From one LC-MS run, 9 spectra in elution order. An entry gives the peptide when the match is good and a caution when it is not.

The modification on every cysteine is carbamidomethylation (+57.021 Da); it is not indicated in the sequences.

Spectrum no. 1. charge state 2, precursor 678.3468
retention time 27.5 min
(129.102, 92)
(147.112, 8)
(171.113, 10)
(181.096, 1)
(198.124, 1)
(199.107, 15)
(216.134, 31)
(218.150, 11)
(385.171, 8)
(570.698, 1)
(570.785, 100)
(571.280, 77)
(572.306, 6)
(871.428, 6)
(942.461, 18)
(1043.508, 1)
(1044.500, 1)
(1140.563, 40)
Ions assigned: {"147.112": "y1", "218.150": "y2", "871.428": "y9", "942.461": "y10", "1043.508": "y11", "1140.563": "y12", "570.785": "y12++", "216.134": "b2", "129.102": "y1-H2O", "198.124": "b2-H2O", "199.107": "b2-NH3", "385.171": "internal PTAD"}
Top candidate: SKPTADNAPNAAAK (confidence 0.90)
Organism: Pseudomonas putida

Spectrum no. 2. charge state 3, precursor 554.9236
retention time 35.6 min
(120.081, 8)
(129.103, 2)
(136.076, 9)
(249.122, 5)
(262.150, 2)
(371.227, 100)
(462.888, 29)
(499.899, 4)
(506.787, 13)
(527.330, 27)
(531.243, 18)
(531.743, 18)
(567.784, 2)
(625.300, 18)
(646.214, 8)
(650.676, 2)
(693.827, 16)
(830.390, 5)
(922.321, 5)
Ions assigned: {"371.227": "y6++", "567.784": "y9++", "625.300": "y10++", "693.827": "y11++", "462.888": "y11+++", "922.321": "b7", "249.122": "a2", "120.081": "Imm-F", "136.076": "Imm-Y"}
Top candidate: FEHDYDDKRPANR (confidence 0.90)
Organism: Pseudomonas putida

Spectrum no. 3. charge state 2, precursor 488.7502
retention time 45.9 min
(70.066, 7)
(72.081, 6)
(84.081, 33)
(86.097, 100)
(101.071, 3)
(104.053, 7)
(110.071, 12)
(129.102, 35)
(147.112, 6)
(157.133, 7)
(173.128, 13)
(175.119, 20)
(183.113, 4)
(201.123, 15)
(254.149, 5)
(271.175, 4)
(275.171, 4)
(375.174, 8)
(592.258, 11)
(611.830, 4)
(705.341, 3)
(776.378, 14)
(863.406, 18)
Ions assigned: {"147.112": "y1", "275.171": "y2", "592.258": "y5", "705.341": "y6", "776.378": "y7", "863.406": "y8", "201.123": "b2", "129.102": "y1-H2O", "183.113": "b2-H2O", "254.149": "b3-H2O", "173.128": "a2", "84.081": "Imm-K-NH3", "86.097": "Imm-L/I", "101.071": "Imm-Q"}
Top candidate: ISALSDDQK (confidence 0.99)
Organism: Pseudomonas putida

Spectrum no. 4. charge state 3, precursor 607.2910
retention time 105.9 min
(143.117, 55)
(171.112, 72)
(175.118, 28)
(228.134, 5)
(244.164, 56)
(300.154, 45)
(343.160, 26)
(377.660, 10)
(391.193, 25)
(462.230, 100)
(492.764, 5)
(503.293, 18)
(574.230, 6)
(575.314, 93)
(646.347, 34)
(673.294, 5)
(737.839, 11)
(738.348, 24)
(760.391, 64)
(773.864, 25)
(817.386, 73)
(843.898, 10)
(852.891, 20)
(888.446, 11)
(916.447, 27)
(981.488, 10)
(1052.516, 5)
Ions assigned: {"175.118": "y1", "391.193": "y3", "462.230": "y4", "575.314": "y5", "646.347": "y6", "760.391": "y7", "888.446": "y8", "228.134": "b2", "343.160": "b3"}
Top candidate: LNDMQTSAAQNALASER (confidence 0.50); or LNDMQTSAAQNAIASER (confidence 0.50)

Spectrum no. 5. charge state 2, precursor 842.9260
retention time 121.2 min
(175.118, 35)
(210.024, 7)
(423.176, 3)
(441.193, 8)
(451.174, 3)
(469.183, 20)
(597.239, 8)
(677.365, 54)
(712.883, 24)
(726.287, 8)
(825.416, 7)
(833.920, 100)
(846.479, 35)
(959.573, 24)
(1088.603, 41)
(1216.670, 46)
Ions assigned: {"175.118": "y1", "846.479": "y7", "959.573": "y8", "1088.603": "y9", "1216.670": "y10", "677.365": "y11++", "712.883": "y12++", "469.183": "b4", "597.239": "b5", "726.287": "b6", "451.174": "b4-H2O", "833.920": "precursor-H2O++"}
Top candidate: EMAHQELGMELLKR (confidence 0.99)
Organism: Pseudomonas putida

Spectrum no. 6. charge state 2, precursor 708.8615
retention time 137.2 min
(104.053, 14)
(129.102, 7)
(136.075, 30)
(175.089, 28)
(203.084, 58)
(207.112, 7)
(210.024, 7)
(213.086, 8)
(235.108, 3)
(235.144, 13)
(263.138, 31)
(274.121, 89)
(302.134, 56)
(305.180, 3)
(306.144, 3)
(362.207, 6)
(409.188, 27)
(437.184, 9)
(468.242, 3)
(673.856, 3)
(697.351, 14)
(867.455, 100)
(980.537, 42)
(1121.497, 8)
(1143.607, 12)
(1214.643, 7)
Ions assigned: {"305.180": "y3", "468.242": "y4", "697.351": "y6", "867.455": "y8", "980.537": "y9", "1143.607": "y10", "1214.643": "y11", "203.084": "b2", "274.121": "b3", "437.184": "b4", "129.102": "y1-H2O", "175.089": "a2", "409.188": "a4", "207.112": "internal AY-CO", "235.108": "internal AY", "306.144": "internal AAY", "104.053": "Imm-M", "136.075": "Imm-Y"}
Top candidate: MAAYIGLTQYSAK (confidence 0.99)
Organism: Pseudomonas putida

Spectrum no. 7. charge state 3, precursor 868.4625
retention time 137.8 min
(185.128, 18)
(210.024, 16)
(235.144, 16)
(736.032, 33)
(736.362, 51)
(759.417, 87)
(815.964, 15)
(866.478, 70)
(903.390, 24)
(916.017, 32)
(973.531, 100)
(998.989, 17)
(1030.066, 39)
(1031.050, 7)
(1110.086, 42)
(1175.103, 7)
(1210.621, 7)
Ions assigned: {"759.417": "y15++", "815.964": "y16++", "866.478": "y17++", "916.017": "y18++", "973.531": "y19++", "1030.066": "y20++", "1110.086": "y21++", "185.128": "b2", "235.144": "y4-NH3++"}
Top candidate: LAAECIDVTLPGRGQATGGLHPITR (confidence 0.90)
Organism: Pseudomonas putida

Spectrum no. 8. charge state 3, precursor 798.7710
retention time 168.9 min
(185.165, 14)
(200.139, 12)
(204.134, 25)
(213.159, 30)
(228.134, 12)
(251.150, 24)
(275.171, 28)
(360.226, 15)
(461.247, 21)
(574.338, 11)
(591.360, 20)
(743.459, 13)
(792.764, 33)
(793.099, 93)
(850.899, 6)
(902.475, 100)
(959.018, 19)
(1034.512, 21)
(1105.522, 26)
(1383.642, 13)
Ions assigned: {"204.134": "y2", "275.171": "y3", "743.459": "y7", "902.475": "y17++", "959.018": "y18++", "228.134": "b2", "591.360": "b5", "461.247": "b4-NH3", "574.338": "b5-NH3", "200.139": "a2", "792.764": "precursor-H2O+++", "793.099": "precursor-NH3+++", "185.165": "internal VI-CO", "213.159": "internal VI", "251.150": "internal IH"}
Top candidate: QVIHLPAQADESAYKLEILAGK (confidence 0.90)
Organism: Pseudomonas putida

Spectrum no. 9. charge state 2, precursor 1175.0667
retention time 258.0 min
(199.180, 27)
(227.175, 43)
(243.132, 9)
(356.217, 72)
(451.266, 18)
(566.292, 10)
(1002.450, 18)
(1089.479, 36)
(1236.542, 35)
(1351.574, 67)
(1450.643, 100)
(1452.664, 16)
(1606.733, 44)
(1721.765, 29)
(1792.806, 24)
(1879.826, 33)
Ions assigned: {"451.266": "y3", "566.292": "y4", "1002.450": "y8", "1089.479": "y9", "1236.542": "y10", "1351.574": "y11", "1450.643": "y12", "1606.733": "y14", "1721.765": "y15", "1792.806": "y16", "1879.826": "y17", "227.175": "b2", "356.217": "b3", "199.180": "a2", "243.132": "internal IE"}
Top candidate: IIELSADGVVDFSGTYDDYLR via the M+1 peak (confidence 0.90)

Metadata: The sample was prepared from Pseudomonas putida KT2440. The sample: strain: PaW85 (KT2440 isogenic); material: whole cells; genotype: rluA deletion; medium: M9 glucose + casamino acids; time: mid-log phase. The proteins underwent trypsin digestion. What were the spectra measured on? LTQ Orbitrap XL.